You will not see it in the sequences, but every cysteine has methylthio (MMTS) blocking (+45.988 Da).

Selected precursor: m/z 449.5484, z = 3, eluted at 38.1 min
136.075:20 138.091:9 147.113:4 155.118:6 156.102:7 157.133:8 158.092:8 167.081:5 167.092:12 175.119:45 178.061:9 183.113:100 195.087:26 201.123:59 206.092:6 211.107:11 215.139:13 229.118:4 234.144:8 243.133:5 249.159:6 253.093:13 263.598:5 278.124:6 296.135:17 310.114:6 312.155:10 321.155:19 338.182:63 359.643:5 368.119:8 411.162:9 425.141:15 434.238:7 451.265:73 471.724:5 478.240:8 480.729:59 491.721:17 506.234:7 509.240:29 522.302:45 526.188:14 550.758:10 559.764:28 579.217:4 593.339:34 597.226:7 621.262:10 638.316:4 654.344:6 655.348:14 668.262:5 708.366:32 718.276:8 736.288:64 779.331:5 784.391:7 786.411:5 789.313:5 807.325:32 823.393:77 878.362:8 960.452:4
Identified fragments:
y1: 175.119
y2: 338.182
y3: 451.265
y4: 522.302
y5: 593.339
y6: 708.366
y7: 823.393
y8: 960.452
y8^2: 480.729
y9^2: 509.240
y10^2: 559.764
b2: 229.118
y1-NH3: 158.092
y2-NH3: 321.155
y3-NH3: 434.238
y8-H2O^2: 471.724
y10-H2O^2: 550.758
b2-H2O: 211.107
b3-H2O: 312.155
b5-H2O: 506.234
b6-H2O: 621.262
b7-H2O: 736.288
b8-H2O: 807.325
b9-H2O: 878.362
a2: 201.123
int GH-CO: 167.092
int GH: 195.087
int HD: 253.093
int TGH-H2O: 278.124
int TGH: 296.135
int GHD: 310.114
int HDD: 368.119
int TGHD: 411.162
int GHDD: 425.141
immonium Y: 136.075
Best match: EVTGHDDAALYR, probability 99%
Formula: C57H87N17O21 | Calculated mass: 1345.6262 Da | Mass error: -2.1 ppm | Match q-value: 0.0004

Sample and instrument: In terms of species, the sample is from Marchantia polymorpha. Digestion enzyme: trypsin. Spectra from Orbitrap Exploris 480, fragmentation method HCD.